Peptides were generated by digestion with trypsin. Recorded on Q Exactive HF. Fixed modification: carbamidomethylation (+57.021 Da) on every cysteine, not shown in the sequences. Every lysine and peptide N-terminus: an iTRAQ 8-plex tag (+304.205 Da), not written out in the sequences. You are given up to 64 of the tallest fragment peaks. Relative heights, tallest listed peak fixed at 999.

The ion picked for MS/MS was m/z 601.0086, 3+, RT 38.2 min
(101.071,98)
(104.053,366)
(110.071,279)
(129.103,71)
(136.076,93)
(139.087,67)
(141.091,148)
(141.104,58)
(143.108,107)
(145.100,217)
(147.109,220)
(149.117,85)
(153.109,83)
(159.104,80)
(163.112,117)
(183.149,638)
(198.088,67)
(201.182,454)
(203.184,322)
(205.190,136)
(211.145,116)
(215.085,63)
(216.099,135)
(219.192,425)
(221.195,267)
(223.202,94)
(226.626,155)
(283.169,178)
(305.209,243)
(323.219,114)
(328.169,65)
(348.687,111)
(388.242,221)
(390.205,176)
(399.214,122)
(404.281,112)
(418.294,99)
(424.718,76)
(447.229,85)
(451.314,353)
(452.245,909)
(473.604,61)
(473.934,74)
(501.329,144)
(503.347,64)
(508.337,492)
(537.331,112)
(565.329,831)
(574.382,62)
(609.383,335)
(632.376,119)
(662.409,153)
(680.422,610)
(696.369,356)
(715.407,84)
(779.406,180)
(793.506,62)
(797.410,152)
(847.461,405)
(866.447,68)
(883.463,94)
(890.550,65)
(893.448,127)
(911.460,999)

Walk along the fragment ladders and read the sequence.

The precursor at m/z 601.0086, charge 3+, has a neutral mass of 1800.004 Da.

y series (read from the C-terminus; start 19.018, water plus a proton):
y1 451.314: +432.296 = K(+304.21)
y2 508.337: +57.023 = G
y3 609.383: +101.046 = T
y4 680.422: +71.039 = A
y5 793.506: +113.084 = L/I
y6 890.550: +97.044 = P
Subtract the last y ion from the whole peptide (MH+): 910.46 = a stretch that the mass alone does not identify

With a proton (1.007) as the starting point, the b ladder from the N-terminus reads:
b1 452.245: +451.238 = M(+15.99) with the terminal +304.21
b2 565.329: +113.084 = L/I
b3 696.369: +131.040 = M
b4 797.410: +101.041 = T
b5 911.460: +114.050 = N

Answer: the peptide is M[Oxidation]IMTNPIATGK, with calculated mass 1800.010 Da. The mass differences alone cannot distinguish L from I.

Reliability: 99%
Ions assigned:
104.053: imm M
183.149: int PI-CO
198.088: int TN-H2O
211.145: int PI
216.099: int TN
305.209: cleaved tag
451.314: y1
452.245: b1
501.329: b2-CH4SO
508.337: y2
537.331: a2
565.329: b2
609.383: y3
662.409: y4-H2O
680.422: y4
696.369: b3
779.406: b4-H2O
793.506: y5
797.410: b4
847.461: b5-CH4SO
883.463: a5
890.550: y6
893.448: b5-H2O
911.460: b5